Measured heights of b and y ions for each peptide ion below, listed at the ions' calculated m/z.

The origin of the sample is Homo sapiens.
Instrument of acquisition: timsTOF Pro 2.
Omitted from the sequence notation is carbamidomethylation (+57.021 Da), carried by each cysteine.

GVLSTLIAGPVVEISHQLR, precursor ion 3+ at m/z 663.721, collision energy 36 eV
[653.367, 999] y12^2+, [617.849, 640] y11^2+, [458.261, 515] b5, [882.479, 500] y7, [981.548, 476] y8, [640.353, 453] y5, [753.437, 429] y6, [553.320, 398] y4,
[357.213, 375] b4, [1305.727, 343] y12, [684.429, 312] b7, [1236.720, 297] b13

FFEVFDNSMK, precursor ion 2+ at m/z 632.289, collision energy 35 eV
[969.435, 999] y8, [424.187, 823] b3, [840.392, 714] y7, [741.324, 648] y6, [594.255, 593] y5, [365.185, 538] y3, [523.255, 472] b4, [1116.503, 406] y9,
[295.144, 362] b2, [479.228, 274] y4

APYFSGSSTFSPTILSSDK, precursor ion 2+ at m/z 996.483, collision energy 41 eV
[566.261, 999] b5, [479.229, 893] b4, [947.504, 835] y9, [332.160, 776] b3, [662.372, 752] y6, [1195.620, 694] y11, [623.282, 681] b6, [898.394, 658] b9,
[860.472, 635] y8, [1132.495, 635] b11, [436.204, 517] y4, [1369.685, 482] y13, [1282.652, 364] y12, [1094.573, 353] y10, [797.346, 270] b8

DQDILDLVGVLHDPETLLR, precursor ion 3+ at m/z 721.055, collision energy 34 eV
[728.430, 999] y6, [359.120, 716] b3, [959.536, 706] y17^2+, [244.093, 553] b2, [625.349, 477] y11^2+, [845.480, 410] y15^2+, [490.762, 367] y8^2+, [980.516, 268] y8,
[902.022, 217] y16^2+, [472.204, 209] b4, [843.457, 206] y7, [674.883, 194] y12^2+, [731.425, 184] y13^2+, [700.315, 181] b6, [1093.600, 153] y9, [788.938, 148] y14^2+,
[547.304, 145] y9^2+, [502.335, 125] y4, [596.838, 125] y10^2+, [813.399, 125] b7, [1249.690, 105] y11, [1348.758, 82] y12, [585.288, 23] b5, [1192.668, 23] y10

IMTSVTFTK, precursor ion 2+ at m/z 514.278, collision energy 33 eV
[783.425, 999] y7, [496.277, 625] y4, [395.229, 553] y3, [248.160, 528] y2, [682.377, 497] y6, [633.328, 312] b6, [595.345, 241] y5, [914.465, 225] y8,
[532.280, 210] b5

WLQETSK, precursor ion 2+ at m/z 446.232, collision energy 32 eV
[335.193, 999] y3, [557.272, 819] b4, [592.294, 698] y5, [705.378, 638] y6, [234.145, 457] y2, [464.235, 229] y4

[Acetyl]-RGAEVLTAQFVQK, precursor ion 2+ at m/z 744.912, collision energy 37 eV
[456.220, 999] b4, [275.171, 861] y2, [668.373, 804] b6, [1033.604, 712] y9, [821.452, 632] y7, [555.289, 299] b5, [934.536, 253] y8

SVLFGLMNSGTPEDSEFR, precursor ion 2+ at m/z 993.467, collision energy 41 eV
[1037.453, 999] y9, [980.432, 974] y8, [1369.569, 938] y12, [617.366, 814] b6, [879.384, 604] y7, [748.406, 555] b7, [862.449, 481] b8, [949.481, 432] b9

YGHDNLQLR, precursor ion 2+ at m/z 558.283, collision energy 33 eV
[416.262, 999] y3, [288.203, 593] y2, [529.346, 537] y4, [700.305, 481] b6, [941.448, 368] b8, [643.389, 331] y5

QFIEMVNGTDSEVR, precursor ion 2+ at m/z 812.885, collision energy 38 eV
[877.401, 999] y8, [276.134, 515] b2, [649.301, 489] b5, [490.262, 454] y4, [605.289, 382] y5, [389.218, 367] b3, [976.469, 347] y9, [518.261, 285] b4,
[1236.552, 260] y11, [1107.510, 255] y10, [862.413, 240] b7, [706.337, 224] y6, [1349.637, 148] y12, [763.358, 97] y7, [274.187, 51] y2

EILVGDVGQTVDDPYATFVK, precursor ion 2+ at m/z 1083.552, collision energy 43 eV
[726.403, 999] b7, [356.218, 895] b3, [825.451, 724] y7, [455.286, 650] b4, [627.335, 603] b6, [1055.504, 457] y9, [911.483, 401] b9, [1154.573, 390] y10,
[393.250, 352] y3, [1440.701, 346] y13, [494.297, 341] y4, [243.134, 317] b2, [1255.620, 289] y11, [940.477, 242] y8, [1012.531, 225] b10, [512.308, 175] b5,
[783.425, 152] b8, [565.334, 149] y5, [1383.679, 142] y12, [728.398, 122] y6, [1111.599, 105] b11, [1341.653, 97] b13, [1539.769, 88] y14, [1672.807, 77] b16,
[246.181, 75] y2, [1654.796, 53] y15, [1601.769, 52] b15, [1226.626, 51] b12

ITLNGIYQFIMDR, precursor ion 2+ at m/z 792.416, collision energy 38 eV
[290.146, 999] y2, [972.461, 658] y7, [421.186, 580] y3, [499.287, 580] b5, [442.266, 572] b4, [534.270, 546] y4, [775.435, 512] b7, [809.397, 487] y6,
[1256.609, 359] y10, [1142.566, 350] y9, [1085.545, 333] y8, [1369.693, 333] y11, [1163.646, 307] b10, [612.372, 282] b6, [681.339, 222] y5

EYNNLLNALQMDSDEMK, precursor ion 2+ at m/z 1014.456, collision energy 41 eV
[932.447, 999] b8, [634.283, 919] b5, [521.199, 793] b4, [1096.465, 777] y9, [609.255, 745] y5, [855.322, 714] y7, [1281.545, 523] y11, [861.410, 476] b7,
[1173.590, 333] b10, [983.381, 174] y8, [1394.629, 174] y12

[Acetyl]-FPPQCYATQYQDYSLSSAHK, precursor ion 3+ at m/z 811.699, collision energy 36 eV
[1073.979, 999] y18^2+, [1025.452, 580] y17^2+, [713.833, 571] y12^2+, [1426.660, 214] y12